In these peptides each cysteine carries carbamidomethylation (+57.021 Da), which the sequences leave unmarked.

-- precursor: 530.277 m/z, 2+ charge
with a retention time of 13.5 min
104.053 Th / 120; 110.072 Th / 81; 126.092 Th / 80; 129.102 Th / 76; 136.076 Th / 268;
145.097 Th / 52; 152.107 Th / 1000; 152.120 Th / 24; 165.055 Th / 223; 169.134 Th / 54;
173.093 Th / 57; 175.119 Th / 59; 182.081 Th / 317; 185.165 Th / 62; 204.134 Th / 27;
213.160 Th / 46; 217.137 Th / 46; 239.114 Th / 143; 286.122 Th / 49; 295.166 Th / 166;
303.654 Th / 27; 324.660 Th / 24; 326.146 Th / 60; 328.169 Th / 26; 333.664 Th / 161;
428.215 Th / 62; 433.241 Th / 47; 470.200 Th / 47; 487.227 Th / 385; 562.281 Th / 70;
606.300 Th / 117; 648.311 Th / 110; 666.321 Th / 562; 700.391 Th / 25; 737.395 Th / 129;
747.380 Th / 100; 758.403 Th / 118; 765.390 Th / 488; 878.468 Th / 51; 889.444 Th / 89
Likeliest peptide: THSSGK[+68.0262]VLY
Match confidence: highly likely
Mods: crotonylation on K6
Elemental formula: C48H74N12O15
Theoretical neutral mass: 1058.5397 Da
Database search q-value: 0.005
Neutral mass: 1058.539 Da
Stretches of unproven order: T1-H2, S4-G5
Identified fragments: Imm-H at 110.072, Imm-Y at 136.076, y(1) at 182.081, internal VL-CO at 185.165, internal VL at 213.160, b(2) at 239.114, y(2) at 295.166, b(6)-H2O^2 at 324.660, b(3) at 326.146, b(6)^2 at 333.664, internal SSGK[+68.0262] at 428.215, b(5) at 470.200, b(6)-H2O at 648.311, b(6) at 666.321, a(7) at 737.395, b(7)-H2O at 747.380, b(7) at 765.390, b(8) at 878.468

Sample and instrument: Sample from Escherichia coli. The sample: material: whole-cell protein; genotype: wild type; extract: crotonyl-lysine peptide enrichment. Proteolytic enzyme: trypsin. The spectra come from Q Exactive, and fragmentation was by HCD.